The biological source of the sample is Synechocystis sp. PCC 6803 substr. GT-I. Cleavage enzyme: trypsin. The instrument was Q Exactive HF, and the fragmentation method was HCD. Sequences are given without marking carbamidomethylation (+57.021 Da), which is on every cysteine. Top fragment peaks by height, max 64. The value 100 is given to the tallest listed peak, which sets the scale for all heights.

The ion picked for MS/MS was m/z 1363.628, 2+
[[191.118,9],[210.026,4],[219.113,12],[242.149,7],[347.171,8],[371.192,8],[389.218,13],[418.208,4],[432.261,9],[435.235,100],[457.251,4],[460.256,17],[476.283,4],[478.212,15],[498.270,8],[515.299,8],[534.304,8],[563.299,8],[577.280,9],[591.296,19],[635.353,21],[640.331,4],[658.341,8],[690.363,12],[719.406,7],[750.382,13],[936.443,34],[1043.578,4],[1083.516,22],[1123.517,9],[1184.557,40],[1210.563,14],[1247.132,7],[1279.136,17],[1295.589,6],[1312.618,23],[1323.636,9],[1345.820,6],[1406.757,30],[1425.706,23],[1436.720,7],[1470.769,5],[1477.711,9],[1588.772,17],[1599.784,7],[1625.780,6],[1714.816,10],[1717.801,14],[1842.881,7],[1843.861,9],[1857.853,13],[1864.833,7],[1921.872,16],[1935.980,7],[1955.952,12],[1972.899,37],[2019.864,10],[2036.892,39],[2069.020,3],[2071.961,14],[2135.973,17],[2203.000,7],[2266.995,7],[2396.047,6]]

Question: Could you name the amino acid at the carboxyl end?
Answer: Residue: arginine (R).

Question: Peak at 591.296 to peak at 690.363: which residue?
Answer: A difference of 99.067 is observed; it matches valine (V), residue mass 99.068.

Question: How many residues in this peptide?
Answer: Residue count: 24.

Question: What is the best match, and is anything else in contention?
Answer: AFIGAMVN(deam)GM(ox)EYLQTFGEDTVPYR 0.99

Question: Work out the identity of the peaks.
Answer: y3 = 435.235 | y4 = 534.304 | y5 = 635.353 | y6 = 750.382 | y8 = 936.443 | y9 = 1083.516 | y10 = 1184.557 | y11 = 1312.618 | y12 = 1425.706 | y13 = 1588.772 | y14 = 1717.801 | y15 = 1864.833 | y16 = 1921.872 | y17 = 2036.892 | y18 = 2135.973 | y19 = 2266.995 | b2 = 219.113 | b4 = 389.218 | b5 = 460.256 | b6 = 591.296 | b7 = 690.363 | y3-NH3 = 418.208 | y11-NH3 = 1295.589 | y17-CH4SO = 1972.899 | y17-NH3 = 2019.864 | y18-CH4SO = 2071.961 | y19-CH4SO = 2203.000 | a2 = 191.118 | a5 = 432.261 | a6 = 563.299 | int LQ = 242.149

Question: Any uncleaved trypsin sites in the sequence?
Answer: There are none.